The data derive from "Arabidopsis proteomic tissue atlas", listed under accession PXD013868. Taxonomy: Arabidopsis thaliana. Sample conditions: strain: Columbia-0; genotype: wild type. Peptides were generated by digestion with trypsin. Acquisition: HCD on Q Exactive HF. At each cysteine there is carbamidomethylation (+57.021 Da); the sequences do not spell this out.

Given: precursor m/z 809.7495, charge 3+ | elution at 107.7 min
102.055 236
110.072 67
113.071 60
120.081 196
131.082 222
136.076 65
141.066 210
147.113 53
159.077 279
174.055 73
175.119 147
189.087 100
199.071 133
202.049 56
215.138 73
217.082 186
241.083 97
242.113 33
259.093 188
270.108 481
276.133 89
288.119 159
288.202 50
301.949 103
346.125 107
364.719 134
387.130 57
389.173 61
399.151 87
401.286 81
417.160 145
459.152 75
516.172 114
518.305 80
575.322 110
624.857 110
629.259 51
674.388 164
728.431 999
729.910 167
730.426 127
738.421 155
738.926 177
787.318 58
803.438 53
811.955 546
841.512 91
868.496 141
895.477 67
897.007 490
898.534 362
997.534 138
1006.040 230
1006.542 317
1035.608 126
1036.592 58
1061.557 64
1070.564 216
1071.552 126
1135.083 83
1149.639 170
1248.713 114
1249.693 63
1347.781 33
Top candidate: ASEEW[Dioxidation]GIFQVVNHGIPTELIR
Certainty: 0.45
Competing matches: ASEEW[Dioxidation]GLFQVVNHGIPTELIR [0.45]
Mass alone cannot separate the I and L versions.
Measured neutral mass: 2426.227 Da
Peaks accounted for (best match): 102.055 = Imm-E, 110.072 = Imm-H, 120.081 = Imm-F, 131.082 = a2, 141.066 = b2-H2O, 159.077 = b2, 175.119 = y1, 189.087 = SE-CO internal, 199.071 = SE-H2O internal, 217.082 = SE internal, 241.083 = EE-H2O internal, 259.093 = EE internal, 270.108 = b3-H2O, 276.133 = FQ internal, 288.119 = b3, 288.202 = y2, 346.125 = SEE internal, 364.719 = y6++, 399.151 = b4-H2O, 401.286 = y3, 417.160 = b4, 518.305 = y9++, 575.322 = y10++, 624.857 = y11++, 674.388 = y12++, 728.431 = y6, 729.910 = y13-NH3++, 738.421 = y13++, 738.926 = y13++ iso1, 787.318 = b7-H2O, 803.438 = y14-NH3++, 811.955 = y14++, 841.512 = y7, 868.496 = y15++, 897.007 = y16++, 898.534 = y8, 997.534 = y17-NH3++, 1006.040 = y17++, 1006.542 = y17++ iso1, 1061.557 = y18-H2O++, 1070.564 = y18++, 1135.083 = y19++, 1149.639 = y10, 1248.713 = y11, 1347.781 = y12